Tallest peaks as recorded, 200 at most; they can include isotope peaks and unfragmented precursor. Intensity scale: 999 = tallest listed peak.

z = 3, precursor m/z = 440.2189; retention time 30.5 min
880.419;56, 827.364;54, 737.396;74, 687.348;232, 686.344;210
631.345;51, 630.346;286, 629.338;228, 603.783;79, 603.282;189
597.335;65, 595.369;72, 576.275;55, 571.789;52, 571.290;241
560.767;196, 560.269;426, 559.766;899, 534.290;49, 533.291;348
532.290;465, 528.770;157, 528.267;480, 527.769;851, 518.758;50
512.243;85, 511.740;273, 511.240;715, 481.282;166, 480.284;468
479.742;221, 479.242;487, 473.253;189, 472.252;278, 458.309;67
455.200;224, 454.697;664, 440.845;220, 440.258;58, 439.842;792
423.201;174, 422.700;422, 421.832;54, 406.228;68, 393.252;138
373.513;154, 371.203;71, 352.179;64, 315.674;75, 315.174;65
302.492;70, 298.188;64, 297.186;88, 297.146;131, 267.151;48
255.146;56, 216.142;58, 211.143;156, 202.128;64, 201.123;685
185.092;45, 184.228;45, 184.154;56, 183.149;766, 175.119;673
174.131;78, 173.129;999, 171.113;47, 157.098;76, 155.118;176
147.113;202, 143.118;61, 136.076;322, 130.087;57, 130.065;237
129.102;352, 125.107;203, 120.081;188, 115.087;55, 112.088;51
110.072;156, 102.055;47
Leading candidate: LSPLGEEM[Oxidation]RDR, secure
Mods: oxidation on M8
Chemical formula: C53H91N17O20S
Monoisotopic mass: 1317.6347 Da
Intensity explained: 52%
Bond coverage: 6 of 10
Taxon: Homo sapiens
Residues whose order the peaks leave open: G5-E7, M8-D10
Peak identities: imm E 102.06, imm R-NH3 112.09, a2 173.13, a2 iso1 174.13, y1 175.12, b2 201.12, b2 iso1 202.13, y4^2 297.15, y9^3 373.51, b4-H2O 393.25, y7-CH4SO^2 422.70, y7-CH4SO^2 iso1 423.20, y7^2 454.70, y7^2 iso1 455.20, y8-CH4SO^2 479.24, y8-CH4SO^2 iso1 479.74, y8^2 511.24, y8^2 iso1 511.74, y8^2 iso2 512.24, y9-CH4SO^2 527.77, y9-CH4SO^2 iso1 528.27, y9-CH4SO^2 iso2 528.77, y9^2 559.77, y9^2 iso1 560.27, y9^2 iso2 560.77, y10^2 603.28, y10^2 iso1 603.78
Looks chimeric with: RVDTVDPPYPR, 3+, precursor 438.90. Ions: b3 371.20, b4 472.25, y4 532.29, y5 629.34, b6 686.34

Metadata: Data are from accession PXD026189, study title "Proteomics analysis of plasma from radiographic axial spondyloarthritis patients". The origin of the sample is Homo sapiens. Conditions of this sample: material: depleted plasma; treatment: adalimumab; clinical group: axial spondyloarthritis, non-responder. The protein sample was treated with trypsin for digestion. Mass spectrometer: Q Exactive HF.